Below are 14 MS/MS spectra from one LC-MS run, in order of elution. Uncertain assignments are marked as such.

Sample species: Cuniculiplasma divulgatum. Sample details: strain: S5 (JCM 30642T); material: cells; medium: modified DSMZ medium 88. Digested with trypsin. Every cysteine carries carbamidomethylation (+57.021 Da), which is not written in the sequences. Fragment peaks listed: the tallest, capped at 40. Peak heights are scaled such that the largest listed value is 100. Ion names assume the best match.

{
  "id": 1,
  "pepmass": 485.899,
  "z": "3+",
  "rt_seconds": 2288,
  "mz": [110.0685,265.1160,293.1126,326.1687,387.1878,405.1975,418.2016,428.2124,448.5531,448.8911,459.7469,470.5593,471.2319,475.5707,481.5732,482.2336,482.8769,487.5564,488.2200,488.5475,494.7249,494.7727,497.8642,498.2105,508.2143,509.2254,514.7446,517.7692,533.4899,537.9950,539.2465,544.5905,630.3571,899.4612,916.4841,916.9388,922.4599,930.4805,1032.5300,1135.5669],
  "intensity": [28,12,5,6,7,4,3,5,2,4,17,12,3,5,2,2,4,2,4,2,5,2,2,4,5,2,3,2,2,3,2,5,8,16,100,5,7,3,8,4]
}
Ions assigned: none made
Interpretation: unassigned
Neutral mass: 1454.675 Da

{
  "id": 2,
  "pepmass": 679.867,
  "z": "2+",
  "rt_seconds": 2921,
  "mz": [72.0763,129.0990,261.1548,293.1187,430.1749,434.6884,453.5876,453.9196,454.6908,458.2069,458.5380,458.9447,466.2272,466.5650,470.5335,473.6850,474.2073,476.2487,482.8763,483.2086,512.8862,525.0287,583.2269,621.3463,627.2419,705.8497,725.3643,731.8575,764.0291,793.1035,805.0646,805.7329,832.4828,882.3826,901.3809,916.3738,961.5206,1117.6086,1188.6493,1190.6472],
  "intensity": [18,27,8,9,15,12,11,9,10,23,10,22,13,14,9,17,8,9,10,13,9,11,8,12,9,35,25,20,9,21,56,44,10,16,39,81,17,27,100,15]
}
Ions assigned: none made
Interpretation: not identified
Neutral mass: 1357.719 Da

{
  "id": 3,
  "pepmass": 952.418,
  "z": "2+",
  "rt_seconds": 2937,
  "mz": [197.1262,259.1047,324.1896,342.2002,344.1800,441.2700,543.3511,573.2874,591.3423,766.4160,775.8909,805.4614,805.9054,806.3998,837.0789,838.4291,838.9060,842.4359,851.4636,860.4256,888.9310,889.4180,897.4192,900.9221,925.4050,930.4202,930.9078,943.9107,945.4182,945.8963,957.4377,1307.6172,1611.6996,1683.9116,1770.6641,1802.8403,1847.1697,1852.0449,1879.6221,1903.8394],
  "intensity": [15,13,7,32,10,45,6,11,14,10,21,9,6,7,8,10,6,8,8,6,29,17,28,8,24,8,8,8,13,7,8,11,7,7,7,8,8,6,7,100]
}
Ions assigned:
| m/z | ion |
|---|---|
| 1307.6172 | y12 |
| 925.4050 | b8 |
| 259.1047 | a3 |
| 943.9107 | prec-NH3++ |
| 1903.8394 | prec |
Interpretation: NGDYFTINSDSTAENQK [60%]
Neutral mass: 1902.821 Da

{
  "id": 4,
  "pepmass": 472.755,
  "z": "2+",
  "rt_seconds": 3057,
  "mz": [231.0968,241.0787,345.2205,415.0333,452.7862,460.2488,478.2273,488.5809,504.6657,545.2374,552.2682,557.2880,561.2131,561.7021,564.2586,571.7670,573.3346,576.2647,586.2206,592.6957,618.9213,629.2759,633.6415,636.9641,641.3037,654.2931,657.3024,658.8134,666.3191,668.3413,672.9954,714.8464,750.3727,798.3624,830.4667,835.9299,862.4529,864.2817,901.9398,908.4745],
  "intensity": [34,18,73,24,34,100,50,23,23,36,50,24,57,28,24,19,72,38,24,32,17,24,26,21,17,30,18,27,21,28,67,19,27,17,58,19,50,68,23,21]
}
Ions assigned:
| m/z | ion |
|---|---|
| 345.2205 | y3 |
| 460.2488 | y4 |
| 573.3346 | y5 |
| 657.3024 | b6 |
| 241.0787 | b2-H2O |
| 231.0968 | a2 |
Interpretation: EELLDGIR [75%]
Neutral mass: 943.495 Da

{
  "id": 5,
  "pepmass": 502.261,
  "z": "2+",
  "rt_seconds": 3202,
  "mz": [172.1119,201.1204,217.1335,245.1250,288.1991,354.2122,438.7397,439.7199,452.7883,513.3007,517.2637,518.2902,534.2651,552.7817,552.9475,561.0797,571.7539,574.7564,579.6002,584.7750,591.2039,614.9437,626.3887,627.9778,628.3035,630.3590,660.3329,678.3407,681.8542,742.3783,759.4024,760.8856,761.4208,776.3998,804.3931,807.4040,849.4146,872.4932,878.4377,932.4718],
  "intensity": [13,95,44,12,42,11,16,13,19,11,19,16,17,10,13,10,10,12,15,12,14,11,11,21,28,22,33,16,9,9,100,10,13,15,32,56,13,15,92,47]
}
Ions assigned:
| m/z | ion |
|---|---|
| 288.1991 | y2 |
| 517.2637 | y4 |
| 630.3590 | y5 |
| 759.4024 | y6 |
| 872.4932 | y7 |
| 742.3783 | y6-NH3 |
| 217.1335 | a2 |
Interpretation: MLELNDIR [85%]
Monoisotopic mass: 1002.5168 Da
Cleavages seen: 5 of 7
Neutral mass: 1002.507 Da

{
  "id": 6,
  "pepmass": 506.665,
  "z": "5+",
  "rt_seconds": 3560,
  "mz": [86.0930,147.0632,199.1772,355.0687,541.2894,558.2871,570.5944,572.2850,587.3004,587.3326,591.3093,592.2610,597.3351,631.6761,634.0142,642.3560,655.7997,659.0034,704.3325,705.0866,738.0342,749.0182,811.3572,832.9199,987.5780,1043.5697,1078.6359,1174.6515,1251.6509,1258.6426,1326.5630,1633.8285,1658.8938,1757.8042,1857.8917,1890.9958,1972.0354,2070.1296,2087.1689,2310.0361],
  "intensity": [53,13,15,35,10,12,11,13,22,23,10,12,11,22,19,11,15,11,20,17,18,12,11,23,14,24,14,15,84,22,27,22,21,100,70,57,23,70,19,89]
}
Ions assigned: none made
Interpretation: not identified
Neutral mass: 2528.289 Da

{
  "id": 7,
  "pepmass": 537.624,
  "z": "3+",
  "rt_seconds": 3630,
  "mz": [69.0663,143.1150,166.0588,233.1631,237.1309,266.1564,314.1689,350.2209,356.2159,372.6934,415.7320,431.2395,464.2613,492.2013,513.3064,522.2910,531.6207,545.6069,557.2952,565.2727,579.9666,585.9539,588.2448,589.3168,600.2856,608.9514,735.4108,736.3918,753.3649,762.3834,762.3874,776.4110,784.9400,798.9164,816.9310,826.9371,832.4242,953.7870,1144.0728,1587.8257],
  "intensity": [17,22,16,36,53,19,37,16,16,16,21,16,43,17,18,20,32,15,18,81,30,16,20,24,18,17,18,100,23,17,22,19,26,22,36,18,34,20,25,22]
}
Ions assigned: none made
Interpretation: unknown
Neutral mass: 1609.850 Da

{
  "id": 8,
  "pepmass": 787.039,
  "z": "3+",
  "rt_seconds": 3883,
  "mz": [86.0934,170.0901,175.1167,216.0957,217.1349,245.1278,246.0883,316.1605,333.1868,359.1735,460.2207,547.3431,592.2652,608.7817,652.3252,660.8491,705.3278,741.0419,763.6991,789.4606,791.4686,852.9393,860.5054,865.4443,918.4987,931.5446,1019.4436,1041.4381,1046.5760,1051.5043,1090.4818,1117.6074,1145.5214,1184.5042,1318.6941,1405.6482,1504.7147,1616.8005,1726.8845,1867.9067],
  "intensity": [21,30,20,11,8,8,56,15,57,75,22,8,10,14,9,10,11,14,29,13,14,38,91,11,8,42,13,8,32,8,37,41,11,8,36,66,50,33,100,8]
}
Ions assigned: none made
Interpretation: none found
Neutral mass: 2358.095 Da

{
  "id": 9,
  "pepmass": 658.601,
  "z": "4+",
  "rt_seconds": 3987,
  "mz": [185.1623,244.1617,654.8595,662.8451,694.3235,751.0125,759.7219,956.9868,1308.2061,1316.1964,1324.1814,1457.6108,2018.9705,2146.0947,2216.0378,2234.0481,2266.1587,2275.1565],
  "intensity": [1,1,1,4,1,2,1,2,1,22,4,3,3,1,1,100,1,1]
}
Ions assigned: none made
Interpretation: unidentified
Neutral mass: 2630.375 Da

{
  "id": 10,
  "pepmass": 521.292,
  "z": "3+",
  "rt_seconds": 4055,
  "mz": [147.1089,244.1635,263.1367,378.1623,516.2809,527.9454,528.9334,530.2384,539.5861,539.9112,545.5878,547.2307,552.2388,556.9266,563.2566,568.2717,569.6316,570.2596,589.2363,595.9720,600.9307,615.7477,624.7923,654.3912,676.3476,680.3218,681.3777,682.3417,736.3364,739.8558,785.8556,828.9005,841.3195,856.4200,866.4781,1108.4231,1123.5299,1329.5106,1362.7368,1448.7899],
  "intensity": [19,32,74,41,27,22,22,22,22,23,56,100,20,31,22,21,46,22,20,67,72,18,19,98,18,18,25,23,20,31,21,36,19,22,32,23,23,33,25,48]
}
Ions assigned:
| m/z | ion |
|---|---|
| 681.3777 | y12++ |
| 1448.7899 | y13 |
Interpretation: LSSVLFFHALVSNK [40%] or IKDEIERLSSMLK [20%]
The evidence is split between these peptides.
Neutral mass: 1560.854 Da

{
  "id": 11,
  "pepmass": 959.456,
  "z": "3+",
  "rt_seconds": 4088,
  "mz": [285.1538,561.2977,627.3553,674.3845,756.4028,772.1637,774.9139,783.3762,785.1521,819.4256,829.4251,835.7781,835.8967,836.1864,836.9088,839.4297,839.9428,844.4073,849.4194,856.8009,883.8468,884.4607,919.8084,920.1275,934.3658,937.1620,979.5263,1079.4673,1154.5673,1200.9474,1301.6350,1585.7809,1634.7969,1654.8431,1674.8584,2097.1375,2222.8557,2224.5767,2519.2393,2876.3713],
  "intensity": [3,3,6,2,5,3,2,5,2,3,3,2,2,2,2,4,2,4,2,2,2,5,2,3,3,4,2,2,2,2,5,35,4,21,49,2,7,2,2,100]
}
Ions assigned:
| m/z | ion |
|---|---|
| 829.4251 | y7 |
| 2519.2393 | y24 |
| 2876.3713 | prec |
Interpretation: NGADGPSFSTIVAFGENASQPHYSPGLR [45%]
Neutral mass: 2875.346 Da

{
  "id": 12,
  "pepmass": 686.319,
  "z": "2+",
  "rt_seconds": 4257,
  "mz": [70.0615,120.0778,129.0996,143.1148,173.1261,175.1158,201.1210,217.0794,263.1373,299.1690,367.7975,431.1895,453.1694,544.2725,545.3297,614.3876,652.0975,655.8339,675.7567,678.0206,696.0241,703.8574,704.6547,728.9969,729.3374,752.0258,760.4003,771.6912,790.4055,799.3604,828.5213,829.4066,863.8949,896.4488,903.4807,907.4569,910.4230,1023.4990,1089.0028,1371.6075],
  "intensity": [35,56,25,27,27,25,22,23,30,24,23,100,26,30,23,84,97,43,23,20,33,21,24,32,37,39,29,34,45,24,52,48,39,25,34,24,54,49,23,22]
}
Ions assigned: none made
Interpretation: no confident match
Neutral mass: 1370.623 Da

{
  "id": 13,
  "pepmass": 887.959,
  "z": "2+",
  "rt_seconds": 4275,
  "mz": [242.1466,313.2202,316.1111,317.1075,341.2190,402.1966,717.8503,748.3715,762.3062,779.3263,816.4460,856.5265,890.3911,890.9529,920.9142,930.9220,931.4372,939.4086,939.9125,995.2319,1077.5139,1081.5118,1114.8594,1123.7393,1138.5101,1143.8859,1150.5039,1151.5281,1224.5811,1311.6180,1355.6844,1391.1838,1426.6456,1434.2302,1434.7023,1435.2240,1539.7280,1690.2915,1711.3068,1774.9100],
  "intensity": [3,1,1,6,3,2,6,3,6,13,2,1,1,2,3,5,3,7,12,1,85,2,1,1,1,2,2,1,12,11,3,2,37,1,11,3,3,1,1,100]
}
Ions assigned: none made
Interpretation: unknown
Neutral mass: 1773.903 Da

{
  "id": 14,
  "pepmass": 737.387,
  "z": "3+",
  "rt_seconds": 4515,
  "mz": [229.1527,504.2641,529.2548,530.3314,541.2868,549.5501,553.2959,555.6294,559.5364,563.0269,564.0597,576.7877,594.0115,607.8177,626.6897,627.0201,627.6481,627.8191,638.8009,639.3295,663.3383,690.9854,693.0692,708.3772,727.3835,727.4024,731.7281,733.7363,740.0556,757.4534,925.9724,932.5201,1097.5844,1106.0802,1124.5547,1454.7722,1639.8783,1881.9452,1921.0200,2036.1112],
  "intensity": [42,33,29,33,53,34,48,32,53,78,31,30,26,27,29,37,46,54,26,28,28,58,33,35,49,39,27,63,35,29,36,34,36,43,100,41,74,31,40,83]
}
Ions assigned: none made
Interpretation: none found
Neutral mass: 2209.139 Da